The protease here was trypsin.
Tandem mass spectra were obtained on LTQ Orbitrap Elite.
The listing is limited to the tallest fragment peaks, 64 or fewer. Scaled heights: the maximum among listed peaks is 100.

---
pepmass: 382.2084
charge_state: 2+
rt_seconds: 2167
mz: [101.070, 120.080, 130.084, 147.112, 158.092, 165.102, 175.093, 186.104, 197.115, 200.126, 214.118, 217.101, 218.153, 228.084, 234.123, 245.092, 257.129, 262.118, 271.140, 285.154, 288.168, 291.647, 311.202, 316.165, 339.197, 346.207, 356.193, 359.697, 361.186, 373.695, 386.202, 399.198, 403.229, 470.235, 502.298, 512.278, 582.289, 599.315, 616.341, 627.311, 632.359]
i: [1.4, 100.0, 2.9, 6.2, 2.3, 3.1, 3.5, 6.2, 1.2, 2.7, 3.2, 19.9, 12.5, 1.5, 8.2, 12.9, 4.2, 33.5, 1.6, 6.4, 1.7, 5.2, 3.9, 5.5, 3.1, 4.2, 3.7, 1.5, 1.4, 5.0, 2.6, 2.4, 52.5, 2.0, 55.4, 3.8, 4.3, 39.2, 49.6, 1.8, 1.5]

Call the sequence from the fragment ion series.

At charge 2+, a precursor m/z of 382.2084 gives a neutral mass of 762.402 Da.

Here is the y series, read from the C-terminus and starting from water plus a proton (19.018):
y1 147.112: +128.094 = K
y2 218.153: +71.041 = A
y3 346.207: +128.054 = Q
y4 403.229: +57.022 = G
y5 502.298: +99.069 = V
y6 616.341: +114.043 = N
From the last y ion to the whole peptide (MH+): 147.07 = F

Here is the b series, read from the N-terminus and starting from a proton (1.007):
b2 262.118: +261.111 = possibly F + N
b3 361.186: +99.068 = V

Peptide matched to the spectrum: FNVGQAK, computed mass 762.402 Da.

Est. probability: 0.99
Marked peaks:
147.112	y1
218.153	y2
346.207	y3
403.229	y4
502.298	y5
616.341	y6
262.118	b2
361.186	b3
130.084	y1-NH3
386.202	y4-NH3
599.315	y6-NH3
245.092	b2-NH3
234.123	a2
373.695	parent-NH3²⁺
214.118	NV internal
271.140	NVG internal
285.154	VGQ internal
356.193	VGQA internal
399.198	NVGQ internal
101.070	imm(Q)
120.080	imm(F)